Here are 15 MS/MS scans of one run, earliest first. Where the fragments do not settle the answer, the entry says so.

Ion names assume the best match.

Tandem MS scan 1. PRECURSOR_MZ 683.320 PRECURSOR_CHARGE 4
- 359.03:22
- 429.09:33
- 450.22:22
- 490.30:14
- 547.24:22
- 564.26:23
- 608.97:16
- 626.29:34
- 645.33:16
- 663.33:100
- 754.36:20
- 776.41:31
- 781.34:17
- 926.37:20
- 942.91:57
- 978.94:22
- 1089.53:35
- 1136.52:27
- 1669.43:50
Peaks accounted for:
450.22  y(4)
564.26  y(5)
663.33  y(6)
776.41  y(7)
626.29  b(11)^2+
547.24  y(5)-NH3
Interpretation: LKDEGDHNNLDQQSSSDAIVNSSEK (confidence 0.90)
Calculated mass: 2729.2376 Da; Matched intensity: 40%

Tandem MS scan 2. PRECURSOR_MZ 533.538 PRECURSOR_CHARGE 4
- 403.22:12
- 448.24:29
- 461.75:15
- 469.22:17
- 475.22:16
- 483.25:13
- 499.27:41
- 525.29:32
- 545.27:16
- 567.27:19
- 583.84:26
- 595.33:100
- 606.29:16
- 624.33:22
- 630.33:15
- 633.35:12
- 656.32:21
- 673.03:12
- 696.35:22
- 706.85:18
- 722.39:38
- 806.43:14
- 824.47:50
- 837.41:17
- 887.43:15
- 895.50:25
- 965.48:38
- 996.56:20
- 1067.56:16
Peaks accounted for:
595.33  y(5)
824.47  y(7)
895.50  y(8)
996.56  y(9)
1067.56  y(10)
583.84  y(11)^2+
722.39  b(6)
837.41  b(7)
965.48  b(8)
483.25  b(8)^2+
525.29  y(10)-H2O^2+
606.29  b(5)-NH3
696.35  b(13)-NH3^2+
475.22  int PYVD
Interpretation: FSKPYVDQVATATKPHVDK (confidence 0.90)
Calculated mass: 2130.1110 Da; Matched intensity: 61%

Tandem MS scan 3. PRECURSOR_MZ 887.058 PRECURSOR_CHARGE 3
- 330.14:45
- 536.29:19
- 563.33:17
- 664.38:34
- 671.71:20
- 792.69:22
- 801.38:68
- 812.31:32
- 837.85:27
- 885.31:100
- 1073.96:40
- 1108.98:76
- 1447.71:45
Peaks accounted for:
563.33  y(4)
664.38  y(5)
1108.98  y(18)^2+
Interpretation: AEEIADDM[Oxidation]NKM[Oxidation]ELEDNDTPYRK (confidence 0.60)

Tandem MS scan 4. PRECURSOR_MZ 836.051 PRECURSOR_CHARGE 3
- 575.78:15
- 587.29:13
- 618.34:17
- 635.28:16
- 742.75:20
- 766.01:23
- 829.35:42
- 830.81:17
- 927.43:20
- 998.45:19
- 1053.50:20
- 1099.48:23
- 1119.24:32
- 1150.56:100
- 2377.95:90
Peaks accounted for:
618.34  y(6)
1053.50  y(11)
1150.56  y(12)
575.78  y(12)^2+
829.35  b(8)
635.28  b(13)^2+
Interpretation: AGATHDEFPATNGSPSSSSSPSSSIK (confidence 0.60)

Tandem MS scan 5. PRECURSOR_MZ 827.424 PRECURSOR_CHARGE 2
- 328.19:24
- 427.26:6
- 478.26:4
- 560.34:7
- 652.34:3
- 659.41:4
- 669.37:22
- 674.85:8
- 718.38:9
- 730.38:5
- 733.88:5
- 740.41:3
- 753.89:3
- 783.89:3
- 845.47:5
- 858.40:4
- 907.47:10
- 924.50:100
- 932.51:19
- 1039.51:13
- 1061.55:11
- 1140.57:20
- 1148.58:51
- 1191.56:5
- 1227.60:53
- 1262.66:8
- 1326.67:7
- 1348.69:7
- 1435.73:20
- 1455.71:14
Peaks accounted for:
560.34  y(5)
659.41  y(6)
845.47  y(8)
932.51  y(9)
1061.55  y(10)
1148.58  y(11)
674.85  y(13)^2+
1435.73  y(14)
718.38  y(14)^2+
753.89  y(15)^2+
Interpretation: FASSLSESGEVKVEGK (confidence 0.99)
Calculated mass: 1652.8257 Da; Matched intensity: 31%

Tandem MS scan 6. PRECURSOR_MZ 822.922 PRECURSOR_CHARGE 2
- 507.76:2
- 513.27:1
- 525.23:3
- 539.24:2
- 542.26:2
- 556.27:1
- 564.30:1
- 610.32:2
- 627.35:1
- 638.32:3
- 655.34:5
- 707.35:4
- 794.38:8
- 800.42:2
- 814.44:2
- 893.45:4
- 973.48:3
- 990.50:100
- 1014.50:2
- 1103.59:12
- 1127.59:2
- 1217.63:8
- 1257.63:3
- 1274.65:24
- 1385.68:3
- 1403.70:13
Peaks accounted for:
707.35  y(6)
794.38  y(7)
893.45  y(8)
990.50  y(9)
1103.59  y(10)
1217.63  y(11)
1274.65  y(12)
1403.70  y(13)
542.26  b(6)
655.34  b(7)
973.48  y(9)-NH3
1257.63  y(12)-NH3
1385.68  y(13)-H2O
525.23  b(6)-NH3
638.32  b(7)-NH3
627.35  a(7)
Interpretation: AAVEGNLPVSGQYSPR (confidence 0.99)
Calculated mass: 1643.8267 Da; Matched intensity: 91%

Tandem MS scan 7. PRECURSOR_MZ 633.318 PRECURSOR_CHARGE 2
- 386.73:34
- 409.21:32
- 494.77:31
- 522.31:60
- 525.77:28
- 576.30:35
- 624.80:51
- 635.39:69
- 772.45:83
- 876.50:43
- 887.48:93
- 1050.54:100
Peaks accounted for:
409.21  y(3)
522.31  y(4)
635.39  y(5)
772.45  y(6)
386.73  y(6)^2+
887.48  y(7)
1050.54  y(8)
525.77  y(8)^2+
576.30  y(9)^2+
624.80  precursor-NH3^2+
Interpretation: NTYDHLLFSR (confidence 0.99)
Calculated mass: 1264.6200 Da; Matched intensity: 89%

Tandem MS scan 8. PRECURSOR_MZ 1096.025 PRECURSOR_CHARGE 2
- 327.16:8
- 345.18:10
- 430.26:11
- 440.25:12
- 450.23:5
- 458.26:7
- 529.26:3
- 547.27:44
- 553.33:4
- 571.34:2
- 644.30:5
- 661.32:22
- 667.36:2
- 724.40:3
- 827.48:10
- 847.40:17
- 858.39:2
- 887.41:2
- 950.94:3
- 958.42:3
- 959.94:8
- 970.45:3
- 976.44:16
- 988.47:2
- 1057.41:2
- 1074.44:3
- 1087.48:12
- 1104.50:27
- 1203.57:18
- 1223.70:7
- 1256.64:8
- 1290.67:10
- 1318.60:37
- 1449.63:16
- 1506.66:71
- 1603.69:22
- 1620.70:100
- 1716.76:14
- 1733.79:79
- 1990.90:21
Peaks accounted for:
450.23  y(4)
547.27  y(5)
661.32  y(6)
847.40  y(7)
976.44  y(8)
1104.50  y(9)
1203.57  y(10)
1318.60  y(11)
1449.63  y(12)
1506.66  y(13)
1620.70  y(14)
1733.79  y(15)
1990.90  y(18)
345.18  b(4)
458.26  b(5)
571.34  b(6)
988.47  b(10)
529.26  y(5)-H2O
644.30  y(6)-NH3
958.42  y(8)-H2O
1087.48  y(9)-NH3
1603.69  y(14)-NH3
1716.76  y(15)-NH3
858.39  y(15)-H2O^2+
327.16  b(4)-H2O
440.25  b(5)-H2O
553.33  b(6)-H2O
724.40  b(8)-H2O
Interpretation: TVSGIINGMDVQEWNPSTDK (confidence 0.99)
Calculated mass: 2190.0263 Da; Matched intensity: 89%

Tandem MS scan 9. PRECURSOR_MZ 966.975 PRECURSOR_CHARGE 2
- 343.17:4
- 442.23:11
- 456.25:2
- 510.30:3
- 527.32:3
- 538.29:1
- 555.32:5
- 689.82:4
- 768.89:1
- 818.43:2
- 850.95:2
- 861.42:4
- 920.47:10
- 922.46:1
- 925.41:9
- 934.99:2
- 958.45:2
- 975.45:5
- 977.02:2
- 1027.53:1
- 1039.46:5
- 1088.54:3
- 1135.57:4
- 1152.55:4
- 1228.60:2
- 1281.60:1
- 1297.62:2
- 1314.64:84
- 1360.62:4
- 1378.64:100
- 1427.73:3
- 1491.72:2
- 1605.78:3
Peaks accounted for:
925.41  y(7)
1039.46  y(8)
1152.55  y(9)
1281.60  y(10)
1378.64  y(11)
689.82  y(11)^2+
1491.72  y(12)
1605.78  y(13)
442.23  b(4)
555.32  b(5)
861.42  y(7)-CH4SO
1088.54  y(9)-CH4SO
1314.64  y(11)-CH4SO
1360.62  y(11)-H2O
1427.73  y(12)-CH4SO
538.29  b(5)-NH3
958.45  precursor-NH3^2+
456.25  int DINI
Interpretation: VDINIPELNPEM[Oxidation]DVYR (confidence 0.90)
Calculated mass: 1931.9299 Da; Matched intensity: 85%

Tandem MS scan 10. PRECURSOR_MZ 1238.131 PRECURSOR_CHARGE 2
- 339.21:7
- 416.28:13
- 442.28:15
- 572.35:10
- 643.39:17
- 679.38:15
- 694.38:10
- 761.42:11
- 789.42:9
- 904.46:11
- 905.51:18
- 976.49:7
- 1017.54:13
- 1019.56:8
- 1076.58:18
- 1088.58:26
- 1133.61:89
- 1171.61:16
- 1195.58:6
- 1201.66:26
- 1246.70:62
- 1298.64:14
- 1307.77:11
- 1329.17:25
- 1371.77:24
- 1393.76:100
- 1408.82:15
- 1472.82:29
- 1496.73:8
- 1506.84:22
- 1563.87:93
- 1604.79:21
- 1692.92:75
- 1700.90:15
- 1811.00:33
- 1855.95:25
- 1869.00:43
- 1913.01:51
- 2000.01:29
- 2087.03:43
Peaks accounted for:
572.35  y(6)
643.39  y(7)
905.51  y(9)
1019.56  y(10)
1076.58  y(11)
1133.61  y(12)
1246.70  y(13)
1393.76  y(14)
1506.84  y(15)
1563.87  y(16)
1692.92  y(17)
1855.95  y(18)
1913.01  y(19)
2000.01  y(20)
2087.03  y(21)
Interpretation: SSLTSSGYEGLFLGGNYVAGVALGR (confidence 0.99)
Calculated mass: 2474.2442 Da; Matched intensity: 61%

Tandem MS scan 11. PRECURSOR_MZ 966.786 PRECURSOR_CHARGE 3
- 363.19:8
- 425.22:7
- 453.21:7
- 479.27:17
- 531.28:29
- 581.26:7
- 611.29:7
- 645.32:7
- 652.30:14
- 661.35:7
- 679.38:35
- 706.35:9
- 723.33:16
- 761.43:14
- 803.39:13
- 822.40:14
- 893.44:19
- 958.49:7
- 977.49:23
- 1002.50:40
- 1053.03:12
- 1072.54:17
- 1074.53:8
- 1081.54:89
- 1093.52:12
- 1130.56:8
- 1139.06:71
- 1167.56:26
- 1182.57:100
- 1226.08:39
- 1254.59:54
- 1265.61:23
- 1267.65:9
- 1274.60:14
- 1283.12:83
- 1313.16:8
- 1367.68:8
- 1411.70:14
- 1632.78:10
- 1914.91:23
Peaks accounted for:
363.19  y(3)
531.28  y(5)
645.32  y(6)
803.39  y(8)
1411.70  y(13)
706.35  y(13)^2+
893.44  y(16)^2+
1002.50  y(18)^2+
1053.03  y(19)^2+
1081.54  y(20)^2+
1139.06  y(21)^2+
1182.57  y(22)^2+
1226.08  y(23)^2+
1254.59  y(24)^2+
1283.12  y(25)^2+
1072.54  y(20)-H2O^2+
1130.56  y(21)-NH3^2+
1274.60  y(25)-NH3^2+
1914.91  b(19)-H2O
Interpretation: ADFGGSSDGTAFNFLARAFYGTNPADTK (confidence 0.99)
Calculated mass: 2897.3257 Da; Matched intensity: 70%

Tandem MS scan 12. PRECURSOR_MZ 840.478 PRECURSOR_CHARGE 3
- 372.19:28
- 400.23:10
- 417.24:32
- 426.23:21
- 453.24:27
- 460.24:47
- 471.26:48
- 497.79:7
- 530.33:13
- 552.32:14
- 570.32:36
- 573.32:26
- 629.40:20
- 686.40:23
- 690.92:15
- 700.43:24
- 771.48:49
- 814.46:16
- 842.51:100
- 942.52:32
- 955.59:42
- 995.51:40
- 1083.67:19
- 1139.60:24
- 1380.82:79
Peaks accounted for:
530.33  y(5)
629.40  y(6)
700.43  y(7)
771.48  y(8)
842.51  y(9)
955.59  y(10)
1083.67  y(11)
1380.82  y(14)
690.92  y(14)^2+
372.19  b(5)
471.26  b(6)
570.32  b(7)
1139.60  b(12)
453.24  b(6)-H2O
552.32  b(7)-H2O
426.23  int PSLQ
Interpretation: AGATAVVPETLEPSLQLAAAVLAQAK (confidence 0.90)
Calculated mass: 2518.4007 Da; Matched intensity: 71%

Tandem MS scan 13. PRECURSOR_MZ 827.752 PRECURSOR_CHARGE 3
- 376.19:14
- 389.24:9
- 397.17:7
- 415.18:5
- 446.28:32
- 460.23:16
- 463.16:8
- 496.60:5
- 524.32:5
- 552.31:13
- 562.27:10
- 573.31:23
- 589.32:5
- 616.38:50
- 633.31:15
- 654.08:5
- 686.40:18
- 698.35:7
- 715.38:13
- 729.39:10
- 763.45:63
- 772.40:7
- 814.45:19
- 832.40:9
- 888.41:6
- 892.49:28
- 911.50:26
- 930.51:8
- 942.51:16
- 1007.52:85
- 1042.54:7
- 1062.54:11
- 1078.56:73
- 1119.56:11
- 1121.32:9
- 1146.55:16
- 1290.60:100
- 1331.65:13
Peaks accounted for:
446.28  y(4)
616.38  y(6)
763.45  y(7)
892.49  y(8)
1007.52  y(9)
1078.56  y(10)
552.31  b(5)
715.38  b(6)
1290.60  b(11)
698.35  b(6)-NH3
911.50  b(8)-H2O
1042.54  b(9)-H2O
415.18  int DDLA
729.39  int PNQLYL
Interpretation: VPNQLYLTMDDLADEFGIGTLR (confidence 0.90)
Calculated mass: 2480.2257 Da; Matched intensity: 66%

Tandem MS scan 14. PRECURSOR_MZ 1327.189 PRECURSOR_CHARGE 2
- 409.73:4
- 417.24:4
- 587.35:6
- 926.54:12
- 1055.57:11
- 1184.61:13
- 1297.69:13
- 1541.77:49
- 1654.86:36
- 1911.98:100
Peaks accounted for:
417.24  y(3)
587.35  y(5)
926.54  y(8)
1055.57  y(9)
1184.61  y(10)
1297.69  y(11)
1541.77  y(13)
1654.86  y(14)
1911.98  y(17)
Interpretation: LAGSNEGIGSLIEDLEEPLEAVELR (confidence 0.90)
Calculated mass: 2652.3494 Da; Matched intensity: 99%

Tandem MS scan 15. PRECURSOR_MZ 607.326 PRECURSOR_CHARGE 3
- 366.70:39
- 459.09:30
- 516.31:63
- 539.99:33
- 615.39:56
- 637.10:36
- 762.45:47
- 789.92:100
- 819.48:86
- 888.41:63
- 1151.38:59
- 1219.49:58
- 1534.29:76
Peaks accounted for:
516.31  y(4)
615.39  y(5)
762.45  y(6)
819.48  y(7)
888.41  b(8)
Interpretation: LEGDRESTLGFVDLLR (confidence 0.90)
Calculated mass: 1818.9476 Da; Matched intensity: 42%

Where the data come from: The sample originates from Arabidopsis thaliana. Conditions of this sample: strain: Col-0; time: 2.5 weeks growth; medium: soil, 16 hour photoperiod. Enzymatic digestion was performed using trypsin. MS/MS acquired on Q Exactive.